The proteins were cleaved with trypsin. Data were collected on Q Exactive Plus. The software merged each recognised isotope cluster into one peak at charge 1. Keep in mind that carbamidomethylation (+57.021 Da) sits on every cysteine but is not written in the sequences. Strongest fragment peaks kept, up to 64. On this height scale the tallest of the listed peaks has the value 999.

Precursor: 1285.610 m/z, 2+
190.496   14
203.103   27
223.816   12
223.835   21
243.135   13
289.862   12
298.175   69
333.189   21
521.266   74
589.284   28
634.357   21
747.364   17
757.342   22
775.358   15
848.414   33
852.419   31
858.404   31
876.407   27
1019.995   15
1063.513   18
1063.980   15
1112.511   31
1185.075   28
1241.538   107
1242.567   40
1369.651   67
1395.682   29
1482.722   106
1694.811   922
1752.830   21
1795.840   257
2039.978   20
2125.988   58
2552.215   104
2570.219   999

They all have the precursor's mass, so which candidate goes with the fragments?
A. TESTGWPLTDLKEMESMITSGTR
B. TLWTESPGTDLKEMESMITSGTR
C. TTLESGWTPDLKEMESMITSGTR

TTLESGWTPDLKEMESMITSGTR, listed as C.

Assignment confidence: 99%
Fragment annotation: 2570.219 -> precursor | 1694.811 -> y(15) | 1795.840 -> y(16) | 1241.538 -> y(11) | 1482.722 -> y(13) | 521.266 -> y(5) | 298.175 -> b(3)-H2O | 1369.651 -> y(12) | 2125.988 -> y(19) | 848.414 -> a(8) | 858.404 -> b(8)-H2O | 852.419 -> y(8) | 1112.511 -> y(10) | 589.284 -> b(6) | 876.407 -> b(8) | 203.103 -> b(2) | 757.342 -> b(7)-H2O | 333.189 -> y(3) | 634.357 -> y(6) | 1063.513 -> y(19)^2 | 747.364 -> a(7) | 1019.995 -> y(18)^2 | 775.358 -> b(7) | 243.135 -> int. LE